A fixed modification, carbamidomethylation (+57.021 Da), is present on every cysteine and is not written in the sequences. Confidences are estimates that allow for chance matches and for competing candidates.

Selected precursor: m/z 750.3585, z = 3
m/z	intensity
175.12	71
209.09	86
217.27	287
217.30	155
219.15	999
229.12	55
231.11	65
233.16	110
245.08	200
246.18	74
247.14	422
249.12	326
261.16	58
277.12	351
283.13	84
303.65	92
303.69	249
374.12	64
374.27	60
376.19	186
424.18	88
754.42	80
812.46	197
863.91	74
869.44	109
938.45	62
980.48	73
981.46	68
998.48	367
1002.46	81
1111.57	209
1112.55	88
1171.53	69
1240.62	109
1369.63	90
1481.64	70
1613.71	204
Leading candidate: VFEFLDEEEIEDENHKVK - 99%
PTMs: none | Calculated mass: 2248.0536 Da | Mass error: +0.0 ppm | Matched intensity: 72% | Backbone bonds with an ion: 11 of 17 | From protein: ABC transporter ATP-binding protein (IGS65_003580, A0AAX1K4F0) | Position in protein: 318-335 | Species: Streptococcus mutans | Stretches of unproven order: V1-F2, D6-E8, E13-H15, V17-K18
Peak identities: 219.15 -> a2, 247.14 -> b2, 998.48 -> y8, 277.12 -> int(FE), 249.12 -> int(FE-CO), 1111.57 -> y9, 1613.71 -> y13, 245.08 -> int(DE), 376.19 -> b3, 233.16 -> int(FL-CO), 1240.62 -> y10, 869.44 -> y7, 424.18 -> int(FEF), 1002.46 -> b16^2, 754.42 -> y6, 246.18 -> y2, 863.91 -> y14^2, 980.48 -> y8-H2O, 981.46 -> y8-NH3, 374.12 -> int(DEE), 374.27 -> y3, 261.16 -> int(FL), 229.12 -> int(LD)

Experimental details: Sample source (organism): Streptococcus mutans serotype C. Conditions of this sample: material: cytoplasmic membrane; medium: Terleckyj defined medium; genotype: wild type. Digestion of the proteins employed trypsin. The instrument used was Q Exactive HF.